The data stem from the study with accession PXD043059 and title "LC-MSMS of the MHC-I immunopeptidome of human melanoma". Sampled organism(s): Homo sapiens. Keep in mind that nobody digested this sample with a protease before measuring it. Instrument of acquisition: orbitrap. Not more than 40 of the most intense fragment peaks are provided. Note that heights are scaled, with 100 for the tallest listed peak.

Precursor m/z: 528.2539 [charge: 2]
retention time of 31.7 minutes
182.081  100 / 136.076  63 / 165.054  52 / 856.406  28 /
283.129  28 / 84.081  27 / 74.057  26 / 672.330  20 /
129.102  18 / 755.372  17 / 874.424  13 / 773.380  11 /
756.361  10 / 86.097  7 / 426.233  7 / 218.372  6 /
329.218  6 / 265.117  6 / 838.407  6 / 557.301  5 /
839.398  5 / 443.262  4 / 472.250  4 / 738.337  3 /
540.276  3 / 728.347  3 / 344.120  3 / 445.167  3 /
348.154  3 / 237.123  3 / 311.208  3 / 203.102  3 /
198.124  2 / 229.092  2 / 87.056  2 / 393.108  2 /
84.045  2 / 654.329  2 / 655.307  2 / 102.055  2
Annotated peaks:
m/z 182.081: y1+ +Y
m/z 283.129: y2+ +T
m/z 329.218: b3+ +KSI
m/z 443.262: b4+ +N
m/z 557.301: b5+ +N
m/z 672.330: b6+ +D
m/z 773.380: b7+ +T
m/z 874.424: b8+ +T
m/z 265.117: y2-H2O+
m/z 198.124: b2-H2O+
m/z 311.208: b3-H2O+
m/z 426.233: b4-NH3+
m/z 540.276: b5-NH3+
m/z 655.307: b6-NH3+
m/z 755.372: b7-H2O+
m/z 203.102: TT internal
m/z 229.092: NN internal
m/z 344.120: NND internal
m/z 445.167: NNDT internal
m/z 84.081: immonium K-NH3
m/z 86.097: immonium L/I
m/z 87.056: immonium N
m/z 136.076: immonium Y
Putative IDs:
* KSINNDTTY: high, 99%
Mass error: +0.1 ppm | Share of listed intensity explained: 66% | Cleavages seen: 6 of 8 | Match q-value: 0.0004 | Protein match: Endoribonuclease LACTB2 (LACTB2, Q53H82) | Residues: 91-99 | Taxon: Homo sapiens | Precursor neutral mass: 1054.493 Da